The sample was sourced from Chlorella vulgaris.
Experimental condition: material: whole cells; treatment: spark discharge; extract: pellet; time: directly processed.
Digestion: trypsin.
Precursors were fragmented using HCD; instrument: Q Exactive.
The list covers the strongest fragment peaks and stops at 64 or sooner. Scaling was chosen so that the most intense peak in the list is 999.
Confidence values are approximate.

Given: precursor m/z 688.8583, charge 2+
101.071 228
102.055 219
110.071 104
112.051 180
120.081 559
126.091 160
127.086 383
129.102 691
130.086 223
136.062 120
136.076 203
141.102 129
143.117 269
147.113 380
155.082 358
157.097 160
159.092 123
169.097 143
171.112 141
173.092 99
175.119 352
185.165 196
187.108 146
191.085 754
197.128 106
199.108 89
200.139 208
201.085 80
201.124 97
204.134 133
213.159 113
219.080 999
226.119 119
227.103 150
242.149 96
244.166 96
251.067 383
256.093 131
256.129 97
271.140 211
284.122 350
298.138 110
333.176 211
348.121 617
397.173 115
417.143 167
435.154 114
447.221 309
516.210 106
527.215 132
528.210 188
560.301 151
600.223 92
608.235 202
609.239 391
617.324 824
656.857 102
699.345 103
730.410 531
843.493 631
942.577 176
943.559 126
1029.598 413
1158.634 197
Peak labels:
147.11,y1 +K
333.18,y3 +GE
447.22,y4 +N
560.30,y5 +L
617.32,y6 +G
730.41,y7 +L
843.49,y8 +L
1029.60,y10 +SV
1158.63,y11 +E
219.08,b2 +M[Oxidation]A
348.12,b3 +E
435.15,b4 +S
129.10,y1-H2O
130.09,y1-NH3
155.08,b2-CH4SO
284.12,b3-CH4SO
417.14,b4-H2O
516.21,b5-H2O
191.09,a2
656.86,prec-CH4SO++
143.12,LG-CO internal
169.10,SV-H2O internal
171.11,LG internal
173.09,AE-CO internal
185.17,VL-CO internal
187.11,SV internal
201.09,AE internal
213.16,VL internal
102.06,imm(E)
Candidate: M[Oxidation]AESVLLGLNGEK
P(correct): 99%
Formula: C58H101N15O21S | Mass error: +0.2 ppm | Explained intensity: 60% | Bond coverage: 10 of 12 | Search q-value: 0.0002 | Protein: Malate dehydrogenase (D9Q98_005770, A0A9D4YWQ9) | Organism: Chlorella vulgaris | Neutral mass: 1375.702 Da